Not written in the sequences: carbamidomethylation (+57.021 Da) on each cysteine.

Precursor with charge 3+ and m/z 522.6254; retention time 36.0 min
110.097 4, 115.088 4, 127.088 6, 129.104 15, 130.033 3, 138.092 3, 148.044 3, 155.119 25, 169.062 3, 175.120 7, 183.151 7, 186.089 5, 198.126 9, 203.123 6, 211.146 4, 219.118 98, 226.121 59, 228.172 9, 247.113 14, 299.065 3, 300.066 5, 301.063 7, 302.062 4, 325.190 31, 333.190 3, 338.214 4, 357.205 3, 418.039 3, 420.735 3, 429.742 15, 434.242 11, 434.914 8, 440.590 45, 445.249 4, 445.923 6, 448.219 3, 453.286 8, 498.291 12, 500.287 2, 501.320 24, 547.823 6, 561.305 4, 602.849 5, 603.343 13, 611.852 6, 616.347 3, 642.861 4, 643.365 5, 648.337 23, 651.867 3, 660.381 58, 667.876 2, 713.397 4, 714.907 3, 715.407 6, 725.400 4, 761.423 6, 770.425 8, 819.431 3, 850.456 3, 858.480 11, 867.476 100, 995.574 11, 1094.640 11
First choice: M[+15.9949]VPQVKPGPDGGVLR 99%
Modified residues: oxidation on M1
Chemical formula: C68H116N20O20S
Calculated mass: 1564.8395 Da
Precursor mass error: +9.5 ppm
Cleavages seen: 10 of 14
From protein: Regulator of G-protein signaling 3 (RGS3, P49796)
Taxon: Homo sapiens
Order taken from the database: M1-V2, G11-L14
Fragment assignments:
mz,ion
867.476,y9
219.118,a2
226.121,int(PQ)
660.381,y13++
440.590,y13+++
325.190,int(VPQ)
501.320,y5
247.113,b2
603.343,y12-NH3++
498.291,y10++
434.242,y9++
995.574,y10
1094.640,y11
228.172,int(VK)
198.126,int(PQ-CO)
770.425,y8
453.286,int(PQVK)
175.120,y1
547.823,y11++
611.852,y12++
602.849,y12-H2O++
713.397,y7
850.456,y9-NH3
616.347,y6
357.205,y7++
651.867,y13-NH3++

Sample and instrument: Sample source (organism): Homo sapiens. For digestion, trypsin was used. Note that fragmentation was by HCD.